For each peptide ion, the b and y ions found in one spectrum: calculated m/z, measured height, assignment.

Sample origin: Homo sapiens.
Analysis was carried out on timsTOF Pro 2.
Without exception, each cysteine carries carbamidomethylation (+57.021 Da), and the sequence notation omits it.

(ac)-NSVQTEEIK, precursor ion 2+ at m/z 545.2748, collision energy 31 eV
260.197 72 y2
389.239 41 y3
471.220 41 b4
518.282 71 y4
572.267 12 b5
701.310 78 b6
830.353 100 b7
943.437 12 b8

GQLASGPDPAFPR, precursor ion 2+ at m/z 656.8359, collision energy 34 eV
272.172 100 y2
370.208 20 b4
611.315 85 b7
943.463 67 y9
1014.500 47 y10
1041.500 57 b11

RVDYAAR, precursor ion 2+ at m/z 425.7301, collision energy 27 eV
371.204 16 b3
480.257 100 y4
534.267 64 b4
595.283 64 y5
605.304 51 b5
676.341 70 b6
694.352 64 y6

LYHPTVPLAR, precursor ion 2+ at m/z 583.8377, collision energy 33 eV
277.155 9 b2
414.214 100 b3
456.293 14 y4
511.266 5 b4
555.361 14 y5
656.409 29 y6
711.382 2 b6
753.462 74 y7
890.521 4 y8

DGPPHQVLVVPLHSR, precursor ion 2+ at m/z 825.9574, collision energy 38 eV
270.108 38 b3
399.210 64 y3
504.220 93 b5
512.294 64 y4
609.347 100 y5
632.279 67 b6
708.415 38 y6
731.347 72 b7
807.484 59 y7
920.568 38 y8
943.500 45 b9
1019.636 19 y9
1042.568 43 b10
1147.695 59 y10
1381.806 38 y12

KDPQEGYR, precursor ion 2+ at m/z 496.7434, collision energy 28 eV
244.129 7 b2
338.182 10 y2
395.204 38 y3
469.241 11 b4
524.246 12 y4
598.283 7 b5
652.305 25 y5
749.358 100 y6
818.368 2 b7
864.385 20 y7

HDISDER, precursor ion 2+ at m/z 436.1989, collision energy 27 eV
304.162 100 y2
506.221 29 y4
568.236 34 b5
619.305 68 y5
697.279 29 b6
734.332 36 y6

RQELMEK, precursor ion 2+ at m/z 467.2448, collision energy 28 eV
276.155 31 y2
285.167 34 b2
407.196 41 y3
414.210 58 b3
520.280 17 y4
527.294 100 b4
649.323 17 y5
658.334 43 b5
777.381 23 y6
787.377 58 b6

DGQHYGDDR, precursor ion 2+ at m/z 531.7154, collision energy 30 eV
290.146 37 y2
405.173 26 y3
438.173 25 b4
462.194 65 y4
601.237 22 b5
625.258 100 y5
658.258 19 b6
762.317 24 y6
773.285 8 b7

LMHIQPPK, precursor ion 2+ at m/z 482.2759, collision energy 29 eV
244.166 23 y2
245.132 16 b2
341.218 100 y3
382.191 28 b3
469.277 40 y4
495.275 14 b4
582.361 18 y5
623.333 27 b5
719.420 14 y6
720.386 14 b6
850.460 6 y7